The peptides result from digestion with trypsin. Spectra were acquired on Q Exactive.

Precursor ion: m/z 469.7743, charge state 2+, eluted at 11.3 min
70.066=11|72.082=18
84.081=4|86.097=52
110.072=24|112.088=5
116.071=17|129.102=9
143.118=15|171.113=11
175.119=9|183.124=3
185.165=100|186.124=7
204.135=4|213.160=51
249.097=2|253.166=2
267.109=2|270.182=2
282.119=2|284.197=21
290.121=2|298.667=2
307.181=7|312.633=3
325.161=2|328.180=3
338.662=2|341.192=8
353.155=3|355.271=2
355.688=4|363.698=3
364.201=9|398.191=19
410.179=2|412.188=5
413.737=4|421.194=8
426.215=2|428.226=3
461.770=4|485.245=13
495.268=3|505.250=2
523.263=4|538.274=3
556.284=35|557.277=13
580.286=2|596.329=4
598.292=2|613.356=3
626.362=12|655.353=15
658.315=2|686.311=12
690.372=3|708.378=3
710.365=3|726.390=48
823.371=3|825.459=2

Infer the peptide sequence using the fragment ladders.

The precursor ion at m/z 469.7743 carries charge 2+, so its neutral mass is 937.534 Da.

For the y series, read from the C-terminus and start from water plus a proton (19.018):
y2 204.135: +185.117 = a mass that would fit G + K
y3 341.192: +137.057 = H
y4 428.226: +87.034 = S
y5 485.245: +57.019 = G
y6 556.284: +71.039 = A
y7 655.353: +99.069 = V
y8 726.390: +71.037 = A
y9 825.459: +99.069 = V
Going from the last y ion to the whole peptide (MH+): 113.08 = L/I

With a proton (1.007) as the starting point, the b ladder from the N-terminus reads:
b2 213.160: +212.153 = a mass that would fit L/I + V
b3 284.197: +71.037 = A

Result: LVAVAGSH[185.117 Da], incomplete where a mass is shown. Any L could be I.

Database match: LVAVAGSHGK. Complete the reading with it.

185.117 = GK (calculated 185.116)
Whole peptide: calculated 937.535 Da, measured 937.534.

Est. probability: 99%
Peak identities:
* 72.082 = immonium V
* 84.081 = immonium K-NH3
* 86.097 = immonium L/I
* 110.072 = immonium H
* 129.102 = y1-H2O
* 143.118 = VA-CO internal
* 171.113 = VA internal
* 185.165 = a2
* 186.124 = y2-H2O
* 204.135 = y2
* 213.160 = b2
* 270.182 = VAV internal
* 282.119 = GSH internal
* 284.197 = b3
* 328.180 = y7^2
* 341.192 = y3
* 353.155 = AGSH internal
* 363.698 = y8^2
* 428.226 = y4
* 485.245 = y5
* 538.274 = y6-H2O
* 556.284 = y6
* 655.353 = y7
* 708.378 = y8-H2O
* 726.390 = y8
* 825.459 = y9